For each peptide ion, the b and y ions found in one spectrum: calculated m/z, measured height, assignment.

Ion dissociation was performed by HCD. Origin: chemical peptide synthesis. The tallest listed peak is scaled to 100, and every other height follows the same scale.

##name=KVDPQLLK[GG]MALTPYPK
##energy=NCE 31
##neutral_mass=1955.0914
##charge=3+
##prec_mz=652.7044
(244.166, 50) (y2); (343.198, 38) (b3); (407.229, 5) (y3); (504.282, 51) (y4); (518.811, 13) (b8++);
(568.309, 32) (b5); (581.818, 22) (y9++); (584.331, 5) (b9++); (605.329, 39) (y5); (619.850, 6) (b10++);
(638.360, 11) (y10++); (681.393, 52) (b6); (718.413, 44) (y6); (726.916, 7) (b12++); (789.451, 73) (y7);
(794.477, 67) (b7); (807.458, 31) (y13++); (856.974, 10) (b14++); (864.971, 10) (y14++); (920.491, 100) (y8);
(1036.615, 13) (b8); (1162.629, 22) (y9)

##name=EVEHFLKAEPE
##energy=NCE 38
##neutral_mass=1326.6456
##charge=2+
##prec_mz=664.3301
(148.060, 15) (y1); (229.118, 6) (b2); (245.113, 100) (y2); (358.161, 1) (b3); (485.753, 3) (y8++);
(495.220, 14) (b4); (573.288, 4) (y5); (642.288, 17) (b5); (686.372, 4) (y6); (755.372, 9) (b6);
(833.440, 3) (y7); (883.467, 2) (b7); (954.504, 4) (b8); (1083.547, 3) (b9)

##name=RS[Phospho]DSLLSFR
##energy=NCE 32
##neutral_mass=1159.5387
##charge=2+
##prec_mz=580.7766
(175.119, 86) (y1); (320.129, 5) (b5++); (322.187, 16) (y2); (324.107, 29) (b2); (409.219, 29) (y3);
(439.134, 25) (b3); (522.303, 26) (y4); (526.166, 7) (b4); (635.388, 18) (y5); (639.250, 7) (b5);
(722.420, 100) (y6); (752.334, 25) (b6); (837.446, 45) (y7); (839.366, 4) (b7); (986.434, 10) (b8)

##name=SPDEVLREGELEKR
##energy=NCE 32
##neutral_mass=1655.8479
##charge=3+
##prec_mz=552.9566
(175.119, 13) (y1); (185.092, 12) (b2); (300.119, 6) (b3); (303.214, 15) (y2); (429.162, 3) (b4);
(432.257, 2) (y3); (508.778, 6) (y8++); (545.341, 4) (y4); (565.320, 17) (y9++); (614.854, 24) (y10++);
(679.375, 40) (y11++); (731.405, 2) (y6); (736.889, 100) (y12++); (741.875, 3) (b13++); (785.415, 13) (y13++);
(860.447, 2) (y7)

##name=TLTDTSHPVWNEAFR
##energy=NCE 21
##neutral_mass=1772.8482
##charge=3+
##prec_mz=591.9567
(215.139, 18) (b2); (316.187, 2) (b3); (509.759, 3) (y8++); (621.804, 1) (y10++); (672.328, 3) (y11++);
(729.842, 9) (y12++); (780.365, 100) (y13++); (822.389, 2) (y6); (836.908, 2) (y14++); (1018.510, 2) (y8)

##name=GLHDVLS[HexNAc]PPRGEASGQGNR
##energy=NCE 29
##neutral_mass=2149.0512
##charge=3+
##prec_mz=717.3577
(175.119, 3) (y1); (308.172, 40) (b3); (423.199, 36) (b4); (522.267, 37) (b5); (613.305, 44) (y12++);
(635.351, 19) (b6); (758.361, 48) (y13++); (814.903, 66) (y14++); (864.437, 43) (y15++); (921.951, 100) (y16++);
(990.480, 11) (y17++)

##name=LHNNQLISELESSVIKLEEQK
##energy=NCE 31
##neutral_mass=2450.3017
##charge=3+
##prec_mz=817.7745
(147.113, 27) (y1); (251.150, 100) (b2); (275.171, 21) (y2); (304.151, 5) (b5++); (360.693, 8) (b6++);
(365.193, 17) (b3); (387.721, 7) (y6++); (404.214, 13) (y3); (417.235, 6) (b7++); (444.263, 10) (y7++);
(460.751, 4) (b8++); (479.236, 4) (b4); (493.798, 5) (y8++); (525.272, 12) (b9++); (533.257, 20) (y4);
(580.830, 15) (y10++); (581.814, 6) (b10++); (607.295, 27) (b5); (645.351, 11) (y11++); (646.341, 46) (y5);
(701.893, 8) (y12++); (720.379, 41) (b6); (733.368, 12) (b13++); (766.414, 7) (y13++); (774.436, 53) (y6);
(809.930, 20) (y14++); (833.463, 40) (b7); (866.472, 11) (y15++); (887.520, 47) (y7); (903.491, 7) (b16++);
(920.495, 12) (b8); (923.014, 9) (y16++); (986.588, 13) (y8); (1024.555, 5) (b18++); (1044.065, 10) (y18++);
(1049.537, 29) (b9); (1073.620, 16) (y9); (1089.076, 5) (b19++); (1101.087, 23) (y19++); (1160.652, 42) (y10);
(1289.695, 24) (y11); (1402.779, 7) (y12); (1618.853, 21) (y14); (1731.938, 8) (y15)

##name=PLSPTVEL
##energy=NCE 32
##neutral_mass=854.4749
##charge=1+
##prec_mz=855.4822
(211.144, 8) (b2); (261.145, 5) (y2); (298.176, 45) (b3); (360.213, 10) (y3); (395.229, 8) (b4);
(461.261, 3) (y4); (496.277, 13) (b5); (558.313, 100) (y5); (595.345, 12) (b6); (724.388, 8) (b7)

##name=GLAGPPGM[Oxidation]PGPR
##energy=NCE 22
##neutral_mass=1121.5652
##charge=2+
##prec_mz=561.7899
(171.113, 9) (b2); (242.150, 10) (b3); (272.172, 2) (y2); (299.171, 17) (b4); (364.181, 1) (y7++);
(396.224, 5) (b5); (412.708, 100) (y8++); (426.246, 14) (y4); (441.219, 54) (y9++); (476.737, 49) (y10++);
(533.279, 2) (y11++); (630.303, 3) (y6); (697.334, 8) (b8); (727.356, 21) (y7); (824.408, 36) (y8);
(881.430, 20) (y9); (952.467, 8) (y10)

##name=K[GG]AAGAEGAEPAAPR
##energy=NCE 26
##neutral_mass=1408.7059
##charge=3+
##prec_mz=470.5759
(175.119, 2) (y1); (256.153, 67) (y5++); (272.172, 7) (y2); (314.182, 2) (b2); (320.674, 1) (y6++);
(321.664, 4) (b6++); (343.209, 6) (y3); (350.175, 7) (b7++); (385.219, 3) (b3); (385.693, 4) (b8++);
(414.246, 12) (y4); (442.241, 2) (b4); (450.215, 4) (b9++); (511.299, 100) (y5); (513.278, 6) (b5);
(640.341, 8) (y6); (642.321, 10) (b6); (699.342, 35) (b7); (770.379, 29) (b8); (899.422, 21) (b9)